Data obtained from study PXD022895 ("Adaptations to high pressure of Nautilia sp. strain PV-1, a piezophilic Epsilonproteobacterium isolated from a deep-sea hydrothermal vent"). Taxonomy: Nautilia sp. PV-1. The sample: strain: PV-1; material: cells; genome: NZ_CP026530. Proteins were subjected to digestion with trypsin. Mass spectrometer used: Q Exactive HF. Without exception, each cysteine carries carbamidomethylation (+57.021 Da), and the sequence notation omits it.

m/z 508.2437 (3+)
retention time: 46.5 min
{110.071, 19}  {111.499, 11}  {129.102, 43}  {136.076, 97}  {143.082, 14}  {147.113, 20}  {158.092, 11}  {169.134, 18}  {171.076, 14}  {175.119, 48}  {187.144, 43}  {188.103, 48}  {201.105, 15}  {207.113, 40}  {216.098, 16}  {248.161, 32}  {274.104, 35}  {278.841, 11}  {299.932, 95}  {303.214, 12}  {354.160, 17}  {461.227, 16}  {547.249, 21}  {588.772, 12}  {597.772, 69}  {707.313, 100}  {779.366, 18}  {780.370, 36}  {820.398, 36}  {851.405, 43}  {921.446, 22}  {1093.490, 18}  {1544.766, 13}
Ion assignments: 175.119 = y1, 303.214 = y2, 707.313 = y5, 354.160 = y5^2+, 820.398 = y6, 921.446 = y7, 461.227 = y7^2+, 1093.490 = y9, 547.249 = y9^2+, 597.772 = y10^2+, 216.098 = b2, 158.092 = y1-NH3, 588.772 = y10-H2O^2+, 188.103 = a2, 274.104 = internal-TGD
Ranked matches:
#1 NTLTGDTLCDEKR - 99%
Modifications: only the fixed ones; Formula: C60H103N19O25S; Calculated monoisotopic mass: 1521.7093 Da; Precursor error: -0.0 ppm; Intensity explained: 45%; Backbone bonds with an ion: 8 of 12; Source protein: Elongation factor G (fusA, B9L7K0); Location: 383-395; Order taken from the database: N1-T2, G5-D6, C9-E11